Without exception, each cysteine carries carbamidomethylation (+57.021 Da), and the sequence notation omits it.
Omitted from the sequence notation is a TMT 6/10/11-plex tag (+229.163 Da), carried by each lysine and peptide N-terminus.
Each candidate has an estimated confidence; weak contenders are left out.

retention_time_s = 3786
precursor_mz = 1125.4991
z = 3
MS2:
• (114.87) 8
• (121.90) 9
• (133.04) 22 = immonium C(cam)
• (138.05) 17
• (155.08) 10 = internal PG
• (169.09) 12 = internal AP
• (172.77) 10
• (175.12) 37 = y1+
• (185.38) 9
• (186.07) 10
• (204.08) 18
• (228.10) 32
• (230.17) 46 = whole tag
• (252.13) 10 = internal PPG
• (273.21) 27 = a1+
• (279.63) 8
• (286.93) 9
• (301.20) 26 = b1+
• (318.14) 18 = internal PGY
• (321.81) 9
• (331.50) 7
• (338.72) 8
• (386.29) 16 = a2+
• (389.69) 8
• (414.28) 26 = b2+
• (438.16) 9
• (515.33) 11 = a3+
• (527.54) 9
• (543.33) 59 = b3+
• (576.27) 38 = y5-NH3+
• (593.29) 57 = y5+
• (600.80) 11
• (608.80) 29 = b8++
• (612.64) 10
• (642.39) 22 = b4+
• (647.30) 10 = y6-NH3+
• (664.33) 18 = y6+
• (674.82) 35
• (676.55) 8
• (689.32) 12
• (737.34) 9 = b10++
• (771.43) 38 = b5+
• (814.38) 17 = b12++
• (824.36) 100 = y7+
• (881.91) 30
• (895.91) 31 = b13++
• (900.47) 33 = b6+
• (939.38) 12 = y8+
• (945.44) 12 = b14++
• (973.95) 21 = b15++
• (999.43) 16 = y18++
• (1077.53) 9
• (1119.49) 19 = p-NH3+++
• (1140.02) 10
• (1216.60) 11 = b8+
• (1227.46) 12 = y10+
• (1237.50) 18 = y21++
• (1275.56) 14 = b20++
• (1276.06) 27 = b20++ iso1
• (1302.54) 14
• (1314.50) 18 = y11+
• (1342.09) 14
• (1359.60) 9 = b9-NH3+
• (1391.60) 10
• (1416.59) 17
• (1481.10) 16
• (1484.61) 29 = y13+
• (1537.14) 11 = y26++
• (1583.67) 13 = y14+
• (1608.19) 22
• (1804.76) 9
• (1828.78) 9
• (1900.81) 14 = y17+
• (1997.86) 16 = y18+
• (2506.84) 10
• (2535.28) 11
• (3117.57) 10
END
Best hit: ALEVEECRCPPGYVGLSCQDCAPGYTR picked at isotope +1
Estimated confidence: 90%
Modified residues: only the fixed ones
Theoretical neutral mass: 3372.5198 Da
Protein: Basement membrane-specific heparan sulfate proteoglycan core protein (Hspg2, Q05793)
Protein's organism: Mus musculus
Precursor neutral mass: 3373.475 Da (M+1 peak)

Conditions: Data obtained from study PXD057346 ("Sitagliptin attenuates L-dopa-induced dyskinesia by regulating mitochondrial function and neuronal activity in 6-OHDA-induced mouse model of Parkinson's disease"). Sample origin: Mus musculus. Sample details: run type: fraction series; material: striatum; mixed conditions: vehicle + L-dopa and sitagliptin + L-dopa; fraction: fraction 09. Digest: trypsin. Data were collected with HCD fragmentation on Orbitrap Exploris 240.